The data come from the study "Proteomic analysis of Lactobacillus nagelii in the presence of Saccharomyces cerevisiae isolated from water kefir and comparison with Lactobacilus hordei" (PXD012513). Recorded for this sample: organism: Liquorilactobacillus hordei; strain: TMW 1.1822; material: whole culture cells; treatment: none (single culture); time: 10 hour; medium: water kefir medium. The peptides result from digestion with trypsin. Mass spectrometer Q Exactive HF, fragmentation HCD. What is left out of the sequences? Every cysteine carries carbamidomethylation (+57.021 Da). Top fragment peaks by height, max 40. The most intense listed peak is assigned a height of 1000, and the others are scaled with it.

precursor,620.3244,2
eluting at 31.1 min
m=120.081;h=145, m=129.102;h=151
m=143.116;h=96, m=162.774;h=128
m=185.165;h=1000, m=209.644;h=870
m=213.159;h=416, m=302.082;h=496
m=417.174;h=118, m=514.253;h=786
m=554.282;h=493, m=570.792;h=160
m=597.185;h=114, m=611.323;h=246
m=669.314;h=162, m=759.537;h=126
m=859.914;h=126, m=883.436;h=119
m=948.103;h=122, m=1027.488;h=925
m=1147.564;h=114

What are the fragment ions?
185.165  a2
1027.488  y9
514.253  y9^2
554.282  y4
213.159  b2
611.323  p-18^2
669.314  y5
570.792  y10^2
883.436  y7

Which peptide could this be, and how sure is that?
VLSGTLDHQNR
Probability correct: 0.99

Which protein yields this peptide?
Alkaline phosphatase (BSQ49_04180, A0A3Q8CBU0, Liquorilactobacillus hordei), residues 138 to 148.

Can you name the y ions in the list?
y4, y5, y7, y9 and y10.

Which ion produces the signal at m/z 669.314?
m/z 669.314: y5, the last 5 residues (DHQNR), charge 1+.